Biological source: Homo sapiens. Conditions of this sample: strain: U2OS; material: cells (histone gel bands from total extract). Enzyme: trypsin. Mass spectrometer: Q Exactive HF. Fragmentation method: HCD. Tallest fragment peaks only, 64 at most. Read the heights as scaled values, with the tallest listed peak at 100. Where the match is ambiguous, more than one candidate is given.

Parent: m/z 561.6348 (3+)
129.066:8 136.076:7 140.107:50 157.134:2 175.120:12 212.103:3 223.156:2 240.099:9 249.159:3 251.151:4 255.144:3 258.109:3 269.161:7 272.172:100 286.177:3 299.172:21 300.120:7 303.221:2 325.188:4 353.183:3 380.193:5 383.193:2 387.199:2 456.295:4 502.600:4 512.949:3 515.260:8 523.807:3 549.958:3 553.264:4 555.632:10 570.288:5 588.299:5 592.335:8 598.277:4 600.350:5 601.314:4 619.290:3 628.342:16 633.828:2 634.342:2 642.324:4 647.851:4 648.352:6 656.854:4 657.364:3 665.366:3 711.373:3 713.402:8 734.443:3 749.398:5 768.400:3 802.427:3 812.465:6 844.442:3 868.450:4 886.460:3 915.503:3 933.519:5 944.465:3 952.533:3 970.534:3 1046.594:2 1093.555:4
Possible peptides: {"EQLEHIK[Propionyl]THELHL": "highly likely"}
Formula: C75H119N21O23
Calculated monoisotopic mass: 1681.8788 Da
Error: +2.3 ppm
Matched intensity: 21%
Bond coverage: 8 of 12
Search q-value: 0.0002
Taxon: Homo sapiens
Order not fixed by the main ion series: E1-Q2, H9-L11, H12-L13
Fragment annotation: b2-H2O+ at 240.099, y2-H2O+ at 251.151, b2+ at 258.109, y2+ at 269.161, b3-H2O+ at 353.183, y8++ at 523.807, parent-H2O+++ at 555.632, y9++ at 592.335, b5-H2O+ at 619.290, b10-H2O++ at 642.324, y10-H2O++ at 647.851, y5+ at 648.352, y10++ at 656.854, y11++ at 713.402, y6+ at 749.398, y7-H2O+ at 915.503, y7+ at 933.519, y8+ at 1046.594